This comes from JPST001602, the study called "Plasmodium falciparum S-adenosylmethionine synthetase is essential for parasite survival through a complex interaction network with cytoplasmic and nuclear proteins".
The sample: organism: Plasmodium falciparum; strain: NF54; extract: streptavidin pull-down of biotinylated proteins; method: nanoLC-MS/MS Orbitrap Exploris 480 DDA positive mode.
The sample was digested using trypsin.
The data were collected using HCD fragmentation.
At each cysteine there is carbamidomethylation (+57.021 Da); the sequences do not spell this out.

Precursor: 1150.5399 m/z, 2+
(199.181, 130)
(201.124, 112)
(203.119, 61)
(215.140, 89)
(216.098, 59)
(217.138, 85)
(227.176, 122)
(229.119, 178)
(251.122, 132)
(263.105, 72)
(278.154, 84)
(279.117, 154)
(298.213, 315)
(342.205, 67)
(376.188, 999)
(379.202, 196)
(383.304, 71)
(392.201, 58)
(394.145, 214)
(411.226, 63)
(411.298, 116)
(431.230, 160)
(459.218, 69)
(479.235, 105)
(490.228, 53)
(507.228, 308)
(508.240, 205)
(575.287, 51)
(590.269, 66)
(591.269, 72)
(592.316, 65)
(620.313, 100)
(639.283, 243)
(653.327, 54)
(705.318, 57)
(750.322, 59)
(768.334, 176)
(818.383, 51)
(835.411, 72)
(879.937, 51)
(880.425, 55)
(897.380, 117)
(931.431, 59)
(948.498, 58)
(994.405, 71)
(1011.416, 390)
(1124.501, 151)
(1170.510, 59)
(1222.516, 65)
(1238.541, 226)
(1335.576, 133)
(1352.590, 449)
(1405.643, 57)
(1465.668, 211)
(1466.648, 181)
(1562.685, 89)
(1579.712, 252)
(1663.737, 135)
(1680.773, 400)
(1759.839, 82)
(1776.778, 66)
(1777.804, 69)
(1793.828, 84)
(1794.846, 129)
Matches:
1. LDFMITNLNNINEEMETMK [firm]
PTMs: none | Molecular formula: C97H158N24O34S3 | Intensity explained: 74% | Bonds covered: 16 of 18 | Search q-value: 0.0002 | Order not shown by the fragments: L1-D2, M18-K19
Fragment assignments: {"y2": 278.154, "y3": 379.202, "y4": 508.240, "y5": 639.283, "y6": 768.334, "y7": 897.380, "y8": 1011.416, "y9": 1124.501, "y10": 1238.541, "y11": 1352.590, "y12": 1465.668, "y13": 1579.712, "y14": 1680.773, "y15": 1793.828, "b2": 229.119, "b3": 376.188, "b4": 507.228, "b5": 620.313, "b7": 835.411, "b8": 948.498, "y4-H2O": 490.228, "y6-H2O": 750.322, "y11-NH3": 1335.576, "y13-NH3": 1562.685, "y14-NH3": 1663.737, "b7-NH3": 818.383, "a2": 201.124, "a4": 479.235, "a5": 592.316, "int. IT": 215.140, "int. TN": 216.098, "int. FM-CO": 251.122, "int. DF": 263.105, "int. FM": 279.117, "int. FMI": 392.201, "int. DFM": 394.145, "y15+i": 1794.846}